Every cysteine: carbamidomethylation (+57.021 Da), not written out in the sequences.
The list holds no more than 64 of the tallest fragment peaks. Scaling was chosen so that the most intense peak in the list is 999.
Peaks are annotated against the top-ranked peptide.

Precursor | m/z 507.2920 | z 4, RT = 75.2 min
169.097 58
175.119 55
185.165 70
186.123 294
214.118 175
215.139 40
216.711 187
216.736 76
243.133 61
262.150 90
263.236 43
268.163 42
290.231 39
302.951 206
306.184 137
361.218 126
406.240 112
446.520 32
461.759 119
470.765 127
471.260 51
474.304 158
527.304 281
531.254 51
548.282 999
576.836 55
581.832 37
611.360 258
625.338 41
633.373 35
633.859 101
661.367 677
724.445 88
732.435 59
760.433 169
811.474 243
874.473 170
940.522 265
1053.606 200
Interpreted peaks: 175.119 (y1+), 186.123 (internal-VN-CO), 214.118 (internal-VN), 215.139 (internal-LE-CO), 243.133 (internal-LE), 262.150 (y2+), 306.184 (y5++), 361.218 (y3+), 406.240 (y7++), 461.759 (y8-H2O++), 470.765 (y8++), 474.304 (y4+), 527.304 (y9++), 531.254 (b4-NH3+), 548.282 (b4+), 576.836 (y10++), 611.360 (y5+), 625.338 (y11-NH3++), 633.373 (a5+), 633.859 (y11++), 661.367 (b5+), 724.445 (y6+), 732.435 (a6+), 760.433 (b6+), 811.474 (y7+), 874.473 (b7+), 940.522 (y8+), 1053.606 (y9+)
Best candidate: RIYDIVNVLESLHLVSR [very high]
Modified residues: none | Calculated mass: 2025.1371 Da | Precursor error: +0.9 ppm | Bond coverage: 13 of 16 | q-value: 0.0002 | From protein: Transcription factor E2F7 (E2F7, Q96AV8) | Neutral mass: 2025.139 Da

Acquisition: This sample is of Homo sapiens origin. Sample conditions: strain: HEK293; material: cells; extract: FLAG immunoprecipitation. Digested with trypsin. Spectra from Q Exactive HF, fragmentation method HCD.